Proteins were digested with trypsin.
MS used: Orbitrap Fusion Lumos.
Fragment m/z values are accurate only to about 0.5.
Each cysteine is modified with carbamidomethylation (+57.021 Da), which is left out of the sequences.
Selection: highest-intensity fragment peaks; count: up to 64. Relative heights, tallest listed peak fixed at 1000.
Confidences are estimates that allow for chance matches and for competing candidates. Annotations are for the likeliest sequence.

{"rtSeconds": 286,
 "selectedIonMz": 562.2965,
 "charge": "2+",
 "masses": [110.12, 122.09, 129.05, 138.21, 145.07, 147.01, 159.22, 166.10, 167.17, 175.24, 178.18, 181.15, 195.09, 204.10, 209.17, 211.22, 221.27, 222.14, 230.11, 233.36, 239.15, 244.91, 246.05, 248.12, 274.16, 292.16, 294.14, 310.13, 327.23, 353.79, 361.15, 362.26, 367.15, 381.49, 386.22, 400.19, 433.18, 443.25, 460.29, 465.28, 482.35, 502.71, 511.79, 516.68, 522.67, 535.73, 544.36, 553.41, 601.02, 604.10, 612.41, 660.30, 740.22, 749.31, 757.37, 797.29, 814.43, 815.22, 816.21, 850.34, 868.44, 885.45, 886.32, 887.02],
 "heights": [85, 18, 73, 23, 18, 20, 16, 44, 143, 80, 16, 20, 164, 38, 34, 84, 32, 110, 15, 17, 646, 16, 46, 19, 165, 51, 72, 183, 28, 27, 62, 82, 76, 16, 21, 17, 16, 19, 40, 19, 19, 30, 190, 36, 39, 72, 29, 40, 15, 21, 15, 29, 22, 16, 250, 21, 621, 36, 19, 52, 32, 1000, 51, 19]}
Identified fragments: 175.24: y_1 +R | 274.16: y_2 +V | 460.29: y_4 +GE | 660.30: y_6 +SL | 757.37: y_7 +P | 814.43: y_8 +G | 885.45: y_9 +A | 511.79: y_10^2 +H | 239.15: b_2 +TH | 310.13: b_3 +A | 367.15: b_4 +G | 850.34: b_9 | 386.22: y_3-NH3 | 868.44: y_9-NH3 | 292.16: b_3-H2O | 211.22: a_2 | 553.41: p-H2O^2 | 110.12: imm(H) | 886.32: y_9 iso1
Leading candidate: THAGPSLGEVR (0.99)
Formula: C47H78N16O16
Error: +0.2 ppm
Measured neutral mass: 1122.578 Da
Order not fixed by the main ion series: S6-L7, G8-E9